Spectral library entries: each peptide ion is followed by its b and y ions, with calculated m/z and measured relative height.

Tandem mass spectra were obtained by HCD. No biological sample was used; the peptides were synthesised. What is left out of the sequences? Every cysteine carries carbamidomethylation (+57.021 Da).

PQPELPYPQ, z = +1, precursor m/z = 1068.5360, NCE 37
147.076: I = 9 [y1]
226.119: I = 61 [b2]
244.129: I = 100 [y2]
323.171: I = 5 [b3]
407.193: I = 7 [y3]
452.214: I = 11 [b4]
504.245: I = 5 [y4]
565.298: I = 4 [b5]
617.329: I = 2 [y5]
662.351: I = 1 [b6]
825.414: I = 1 [b7]

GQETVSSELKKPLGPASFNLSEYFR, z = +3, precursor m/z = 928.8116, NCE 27
175.119: I = 12 [y1]
186.087: I = 100 [b2]
315.130: I = 49 [b3]
322.187: I = 10 [y2]
351.166: I = 8 [y5²⁺]
416.178: I = 58 [b4]
485.251: I = 20 [y3]
515.246: I = 24 [b5]
602.278: I = 11 [b6]
665.825: I = 26 [y11²⁺]
689.310: I = 9 [b7]
694.336: I = 10 [y12²⁺]
699.385: I = 9 [b13²⁺]
701.325: I = 21 [y5]
727.896: I = 8 [b14²⁺]
799.404: I = 58 [y14²⁺]
814.409: I = 20 [y6]
855.457: I = 15 [b17²⁺]
863.452: I = 38 [y15²⁺]
931.437: I = 13 [b9]
984.041: I = 25 [y17²⁺]
1048.562: I = 15 [y18²⁺]
1075.521: I = 18 [y8]
1092.078: I = 31 [y19²⁺]
1135.594: I = 95 [y20²⁺]
1162.553: I = 28 [y9]
1185.129: I = 15 [y21²⁺]
1187.627: I = 25 [b11]
1235.652: I = 35 [y22²⁺]
1300.174: I = 23 [y23²⁺]
1330.643: I = 25 [y11]
1387.664: I = 33 [y12]
1454.785: I = 14 [b14]
1597.801: I = 59 [y14]

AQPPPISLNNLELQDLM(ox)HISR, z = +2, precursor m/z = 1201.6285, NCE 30
175.119: I = 2 [y1]
200.103: I = 7 [b2]
262.151: I = 2 [y2]
297.156: I = 1 [b3]
375.235: I = 1 [y3]
394.208: I = 2 [b4]
512.294: I = 1 [y4]
659.329: I = 1 [y5]
772.413: I = 3 [y6]
887.440: I = 2 [y7]
899.959: I = 1 [y15²⁺]
1005.028: I = 6 [y17²⁺]
1015.499: I = 2 [y8]
1053.554: I = 13 [y18²⁺]
1102.081: I = 100 [y19²⁺]
1128.583: I = 2 [y9]
1257.626: I = 1 [y10]
1370.710: I = 1 [y11]
1598.796: I = 2 [y13]
1711.880: I = 1 [y14]
1798.912: I = 1 [y15]

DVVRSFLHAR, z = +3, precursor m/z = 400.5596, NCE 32
175.119: I = 27 [y1]
192.111: I = 25 [y3²⁺]
215.103: I = 10 [b2]
246.156: I = 36 [y2]
248.653: I = 6 [y4²⁺]
365.703: I = 2 [y6²⁺]
383.215: I = 63 [y3]
443.754: I = 10 [y7²⁺]
470.272: I = 6 [b4]
493.288: I = 100 [y8²⁺]
496.299: I = 15 [y4]
542.822: I = 11 [y9²⁺]
557.304: I = 16 [b5]
643.367: I = 3 [y5]
704.373: I = 25 [b6]
730.399: I = 12 [y6]
817.457: I = 12 [b7]

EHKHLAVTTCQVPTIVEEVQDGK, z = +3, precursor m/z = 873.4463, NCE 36
147.113: I = 31 [y1]
267.109: I = 21 [b2]
319.161: I = 20 [y3]
447.220: I = 30 [y4]
452.225: I = 17 [y8²⁺]
546.288: I = 42 [y5]
607.817: I = 21 [y11²⁺]
675.331: I = 21 [y6]
716.384: I = 17 [b6]
804.373: I = 29 [y7]
815.452: I = 21 [b7]
903.442: I = 49 [y8]
1016.526: I = 43 [y9]
1214.626: I = 100 [y11]

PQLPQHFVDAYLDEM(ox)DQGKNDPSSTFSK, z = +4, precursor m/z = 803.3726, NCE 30
147.113: I = 19 [y1]
226.119: I = 100 [b2]
234.145: I = 12 [y2]
339.203: I = 48 [b3]
351.190: I = 62 [b6²⁺]
381.213: I = 12 [y3]
424.724: I = 62 [b7²⁺]
474.259: I = 26 [b8²⁺]
482.261: I = 5 [y4]
531.772: I = 42 [b9²⁺]
564.314: I = 25 [b5]
567.291: I = 32 [b10²⁺]
569.293: I = 10 [y5]
648.315: I = 24 [y12²⁺]
648.822: I = 22 [b11²⁺]
701.373: I = 23 [b6]
753.378: I = 81 [y7]
762.878: I = 9 [b13²⁺]
779.346: I = 14 [y14²⁺]
827.399: I = 10 [b14²⁺]
843.867: I = 24 [y15²⁺]
848.441: I = 10 [b7]
868.405: I = 17 [y8]
901.381: I = 34 [y16²⁺]
958.096: I = 17 [y25³⁺]
958.430: I = 66 [b16²⁺]
982.448: I = 18 [y9]
995.791: I = 17 [y26³⁺]
1038.477: I = 11 [y27³⁺]
1039.455: I = 21 [y18²⁺]
1074.973: I = 13 [y19²⁺]
1132.487: I = 27 [y20²⁺]
1182.021: I = 21 [y21²⁺]

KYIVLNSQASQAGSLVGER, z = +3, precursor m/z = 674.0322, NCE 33
175.119: I = 24 [y1]
181.095: I = 2 [y3²⁺]
292.166: I = 18 [b2]
304.162: I = 4 [y2]
361.183: I = 30 [y3]
405.250: I = 10 [b3]
409.742: I = 4 [b7²⁺]
460.251: I = 34 [y4]
504.318: I = 16 [b4]
509.290: I = 4 [b9²⁺]
573.336: I = 14 [y5]
616.835: I = 2 [b11²⁺]
617.402: I = 10 [b5]
645.326: I = 2 [y13²⁺]
652.354: I = 3 [b12²⁺]
660.367: I = 23 [y6]
717.389: I = 100 [y7]
724.381: I = 3 [b14²⁺]
731.445: I = 3 [b6]
788.426: I = 73 [y8]
818.477: I = 3 [b7]
916.485: I = 24 [y9]
946.536: I = 6 [b8]
1003.517: I = 21 [y10]
1017.573: I = 6 [b9]
1074.554: I = 12 [y11]
1104.605: I = 4 [b10]

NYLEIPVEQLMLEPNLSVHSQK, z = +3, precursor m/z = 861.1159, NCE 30
147.113: I = 10 [y1]
275.171: I = 5 [y2]
278.114: I = 64 [b2]
362.203: I = 17 [y3]
391.198: I = 69 [b3]
499.262: I = 31 [y4]
505.275: I = 10 [y9²⁺]
520.240: I = 43 [b4]
598.331: I = 8 [y5]
633.324: I = 9 [b5]
685.363: I = 13 [y6]
812.430: I = 14 [y14²⁺]
829.445: I = 4 [b7]
912.490: I = 5 [y8]
975.012: I = 37 [y17²⁺]
1009.543: I = 100 [y9]
1031.554: I = 5 [y18²⁺]
1138.585: I = 34 [y10]
1251.669: I = 24 [y11]
1382.710: I = 24 [y12]
1495.794: I = 8 [y13]

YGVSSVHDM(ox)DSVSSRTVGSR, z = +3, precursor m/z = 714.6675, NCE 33
175.119: I = 23 [y1]
221.092: I = 55 [b2]
320.160: I = 18 [b3]
518.281: I = 80 [y10²⁺]
519.289: I = 10 [y5]
575.794: I = 17 [y11²⁺]
649.312: I = 29 [y12²⁺]
706.825: I = 45 [y13²⁺]
730.352: I = 12 [b7]
775.355: I = 100 [y14²⁺]
824.889: I = 24 [y15²⁺]
868.405: I = 35 [y16²⁺]
911.921: I = 64 [y17²⁺]
912.415: I = 24 [b17²⁺]
989.966: I = 8 [y19²⁺]
1035.554: I = 17 [y10]